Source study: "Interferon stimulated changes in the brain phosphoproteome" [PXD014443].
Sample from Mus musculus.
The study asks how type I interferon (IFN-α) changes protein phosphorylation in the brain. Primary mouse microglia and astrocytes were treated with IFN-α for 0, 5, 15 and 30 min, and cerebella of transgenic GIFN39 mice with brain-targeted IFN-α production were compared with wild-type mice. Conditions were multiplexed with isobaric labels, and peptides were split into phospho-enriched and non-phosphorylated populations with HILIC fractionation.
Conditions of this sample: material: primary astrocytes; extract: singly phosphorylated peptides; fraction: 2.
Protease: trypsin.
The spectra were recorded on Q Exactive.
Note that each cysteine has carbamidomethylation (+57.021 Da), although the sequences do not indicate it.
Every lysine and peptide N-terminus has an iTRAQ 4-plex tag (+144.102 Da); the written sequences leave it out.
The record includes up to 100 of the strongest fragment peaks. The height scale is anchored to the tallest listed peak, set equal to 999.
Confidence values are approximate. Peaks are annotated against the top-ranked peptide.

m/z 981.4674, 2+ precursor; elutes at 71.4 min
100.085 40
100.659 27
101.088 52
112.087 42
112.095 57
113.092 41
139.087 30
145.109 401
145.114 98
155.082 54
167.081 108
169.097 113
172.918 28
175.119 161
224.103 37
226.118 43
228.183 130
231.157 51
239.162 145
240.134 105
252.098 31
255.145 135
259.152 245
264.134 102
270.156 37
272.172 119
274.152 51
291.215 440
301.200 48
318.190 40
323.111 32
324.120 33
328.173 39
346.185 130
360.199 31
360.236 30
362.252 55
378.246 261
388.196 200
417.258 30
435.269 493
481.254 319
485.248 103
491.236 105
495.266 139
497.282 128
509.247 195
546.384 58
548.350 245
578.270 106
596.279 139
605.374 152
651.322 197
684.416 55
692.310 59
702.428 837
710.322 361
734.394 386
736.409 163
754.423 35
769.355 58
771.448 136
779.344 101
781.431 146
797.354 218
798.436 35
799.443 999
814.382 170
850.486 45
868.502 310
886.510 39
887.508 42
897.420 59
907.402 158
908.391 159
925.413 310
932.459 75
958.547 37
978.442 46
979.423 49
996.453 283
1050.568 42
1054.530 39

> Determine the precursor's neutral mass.
The m/z less the proton mass (1.00728), all multiplied by 2, is 1960.920 Da.

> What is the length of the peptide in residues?
16 amino acid residues.

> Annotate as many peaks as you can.
whole tag (145.11), int PG (155.08), int AP (169.10), a1 (231.16), b1 (259.15), y1 (291.22), a2 (318.19), b2-H2O (328.17), b2 (346.19), y2-H2O (360.24), y2 (378.25), y3-H2O (417.26), y3 (435.27), a3 (481.25), b3-H2O (491.24), b3 (509.25), y4 (548.35), b4-H2O (578.27), b4 (596.28), y5 (605.37), y6-H2O (684.42), b5-H2O (692.31), y6 (702.43), b5 (710.32), a6 (769.36), y7-H3PO4 (771.45), b6-H2O (779.34), b6 (797.35), y8-H3PO4 (868.50), a7 (897.42), b7-H2O (907.40), b7-NH3 (908.39), b7 (925.41), b8-H2O (978.44), b8-NH3 (979.42), b8 (996.45)

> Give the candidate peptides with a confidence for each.
NSYSNSQAPS[+79.9663]PGLGSK (0.99)

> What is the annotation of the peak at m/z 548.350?
Identity of m/z 548.350: y4 - the last 4 residues (LGSK), charge 1+.

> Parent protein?
AF4/FMR2 family member 4 (Aff4, Q9ESC8), residues 1031 to 1046.